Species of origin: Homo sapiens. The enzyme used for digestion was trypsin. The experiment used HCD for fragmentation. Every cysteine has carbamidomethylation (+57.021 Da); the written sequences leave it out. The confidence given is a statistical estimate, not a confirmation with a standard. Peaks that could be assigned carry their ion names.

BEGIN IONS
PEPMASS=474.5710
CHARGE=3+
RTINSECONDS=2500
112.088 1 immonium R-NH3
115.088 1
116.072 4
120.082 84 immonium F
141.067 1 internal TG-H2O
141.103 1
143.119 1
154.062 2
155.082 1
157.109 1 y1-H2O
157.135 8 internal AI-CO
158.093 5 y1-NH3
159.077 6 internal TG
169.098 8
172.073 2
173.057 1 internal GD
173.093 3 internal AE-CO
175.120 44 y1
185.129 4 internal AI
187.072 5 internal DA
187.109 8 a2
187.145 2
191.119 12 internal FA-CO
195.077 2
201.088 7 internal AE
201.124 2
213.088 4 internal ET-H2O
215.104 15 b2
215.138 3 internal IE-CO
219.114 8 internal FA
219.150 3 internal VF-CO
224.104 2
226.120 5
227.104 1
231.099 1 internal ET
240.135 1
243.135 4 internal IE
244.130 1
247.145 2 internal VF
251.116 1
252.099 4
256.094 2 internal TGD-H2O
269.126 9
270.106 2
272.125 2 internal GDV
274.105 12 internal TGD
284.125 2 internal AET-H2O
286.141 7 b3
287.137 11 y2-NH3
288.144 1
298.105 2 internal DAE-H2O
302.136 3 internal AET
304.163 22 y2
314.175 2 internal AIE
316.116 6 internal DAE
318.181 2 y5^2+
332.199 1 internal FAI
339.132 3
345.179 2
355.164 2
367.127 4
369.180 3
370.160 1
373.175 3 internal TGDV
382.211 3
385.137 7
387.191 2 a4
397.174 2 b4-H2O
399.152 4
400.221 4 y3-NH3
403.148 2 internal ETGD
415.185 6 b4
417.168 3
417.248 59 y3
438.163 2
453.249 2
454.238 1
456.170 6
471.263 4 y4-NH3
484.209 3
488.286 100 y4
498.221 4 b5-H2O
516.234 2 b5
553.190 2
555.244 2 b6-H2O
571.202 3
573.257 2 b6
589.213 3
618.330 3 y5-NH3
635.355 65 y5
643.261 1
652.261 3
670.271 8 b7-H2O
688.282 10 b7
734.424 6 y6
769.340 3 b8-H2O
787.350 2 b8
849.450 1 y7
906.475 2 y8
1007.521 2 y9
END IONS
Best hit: VDAETGDVFAIER (confidence 0.99)
Modified residues: none
Chemical formula: C61H96N16O23
Monoisotopic mass: 1420.6834 Da
Bonds covered: 11 of 12
Protein: Cadherin-5 (CDH5, P33151)
Neutral mass: 1420.691 Da
Residues the ladder does not order: V1-D2